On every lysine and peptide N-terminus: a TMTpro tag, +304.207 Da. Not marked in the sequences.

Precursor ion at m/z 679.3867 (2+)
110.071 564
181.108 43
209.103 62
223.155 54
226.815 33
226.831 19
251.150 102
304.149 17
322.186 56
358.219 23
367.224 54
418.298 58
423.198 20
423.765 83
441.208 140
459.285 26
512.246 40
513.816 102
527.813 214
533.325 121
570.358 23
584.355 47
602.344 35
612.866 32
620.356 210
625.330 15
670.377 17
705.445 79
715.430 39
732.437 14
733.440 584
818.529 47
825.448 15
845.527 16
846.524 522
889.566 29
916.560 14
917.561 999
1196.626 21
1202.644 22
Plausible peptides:
1. LDSLLAHLGD [99%]
PTMs: only the fixed ones | Chemical formula: C54[13C]7H101N13[15N]2O19 | Calculated monoisotopic mass: 1356.7574 Da | Precursor error: +1.1 ppm | Intensity explained: 90% | Cleavages seen: 9 of 9 | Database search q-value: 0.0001 | Precursor neutral mass: 1356.759 Da | Residues the ladder does not order: none
Labelled peaks:
110.071  immonium H
181.108  internal AH-CO
209.103  internal AH
223.155  internal HL-CO
251.150  internal HL
304.149  y3+
322.186  internal LAH
418.298  b1+
423.198  y4-H2O+
441.208  y4+
512.246  y5+
527.813  b7++
533.325  b2+
584.355  b8++
602.344  b3-H2O+
612.866  b9++
620.356  b3+
625.330  y6+
670.377  prec-H2O++
705.445  a4+
715.430  b4-H2O+
733.440  b4+
818.529  a5+
825.448  y8+
846.524  b5+
889.566  a6+
917.561  b6+

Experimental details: Digest: trypsin. Spectra from Orbitrap Fusion Lumos.